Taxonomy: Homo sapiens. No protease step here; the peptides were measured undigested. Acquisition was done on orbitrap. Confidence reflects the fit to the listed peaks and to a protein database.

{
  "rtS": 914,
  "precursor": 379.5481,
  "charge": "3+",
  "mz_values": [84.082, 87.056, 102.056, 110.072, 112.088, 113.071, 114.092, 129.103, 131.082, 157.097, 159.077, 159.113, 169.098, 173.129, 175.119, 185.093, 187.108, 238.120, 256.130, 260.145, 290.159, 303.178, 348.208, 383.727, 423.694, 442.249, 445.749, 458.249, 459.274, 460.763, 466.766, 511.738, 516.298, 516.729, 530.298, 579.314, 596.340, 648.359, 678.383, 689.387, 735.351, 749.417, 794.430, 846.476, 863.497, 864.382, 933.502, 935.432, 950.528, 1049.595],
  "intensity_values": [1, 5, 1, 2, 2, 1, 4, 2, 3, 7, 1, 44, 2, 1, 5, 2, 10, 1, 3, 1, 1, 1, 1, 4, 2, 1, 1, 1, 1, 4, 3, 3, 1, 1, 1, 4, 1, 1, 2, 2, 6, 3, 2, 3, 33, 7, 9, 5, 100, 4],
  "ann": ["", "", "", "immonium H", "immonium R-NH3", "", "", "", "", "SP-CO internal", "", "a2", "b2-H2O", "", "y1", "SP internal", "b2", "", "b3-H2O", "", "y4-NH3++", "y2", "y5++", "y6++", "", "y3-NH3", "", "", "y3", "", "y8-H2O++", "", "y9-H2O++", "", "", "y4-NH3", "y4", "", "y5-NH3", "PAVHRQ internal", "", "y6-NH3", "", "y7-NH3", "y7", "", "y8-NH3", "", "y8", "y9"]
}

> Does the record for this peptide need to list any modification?
No reportable modification.

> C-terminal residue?
The residue is arginine (R).

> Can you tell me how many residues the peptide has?
Length: 10 residues.

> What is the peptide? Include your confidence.
SVSPAVHRQR (confident, 99%)

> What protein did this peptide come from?
DNA-binding protein RFX7 (RFX7, Q2KHR2), residues 1166 to 1175.